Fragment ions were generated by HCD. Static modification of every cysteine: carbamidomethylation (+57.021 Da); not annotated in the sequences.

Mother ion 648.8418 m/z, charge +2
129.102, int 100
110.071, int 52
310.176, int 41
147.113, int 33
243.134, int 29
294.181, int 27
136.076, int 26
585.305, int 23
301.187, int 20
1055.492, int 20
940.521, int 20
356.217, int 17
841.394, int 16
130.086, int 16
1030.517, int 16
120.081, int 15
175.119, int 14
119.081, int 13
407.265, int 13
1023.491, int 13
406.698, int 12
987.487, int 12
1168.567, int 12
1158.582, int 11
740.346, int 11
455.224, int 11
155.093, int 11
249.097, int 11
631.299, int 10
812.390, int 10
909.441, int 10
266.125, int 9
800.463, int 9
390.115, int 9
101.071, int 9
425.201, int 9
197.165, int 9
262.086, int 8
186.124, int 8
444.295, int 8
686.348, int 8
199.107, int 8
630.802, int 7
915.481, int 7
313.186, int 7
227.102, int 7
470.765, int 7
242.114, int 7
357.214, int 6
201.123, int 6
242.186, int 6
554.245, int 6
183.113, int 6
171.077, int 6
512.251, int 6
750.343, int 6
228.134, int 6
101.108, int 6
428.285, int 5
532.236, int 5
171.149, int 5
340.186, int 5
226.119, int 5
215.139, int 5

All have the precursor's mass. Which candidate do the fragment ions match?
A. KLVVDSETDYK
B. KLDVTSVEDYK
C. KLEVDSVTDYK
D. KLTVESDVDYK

B, KLDVTSVEDYK. The counts of b and y ions that match are 7 for A, 10 for B, 7 for C and 7 for D.

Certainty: very likely, 90%
Peak annotations:
- a(1), 101.108
- y(1)-H2O, 129.102
- y(1)-NH3, 130.086
- imm Y, 136.076
- y(1), 147.113
- b(2), 242.186
- y(2), 310.176
- b(3)-NH3, 340.186
- b(3), 357.214
- y(3), 425.201
- y(4), 554.245
- y(6), 740.346
- y(7), 841.394
- y(9), 1055.492
- y(10), 1168.567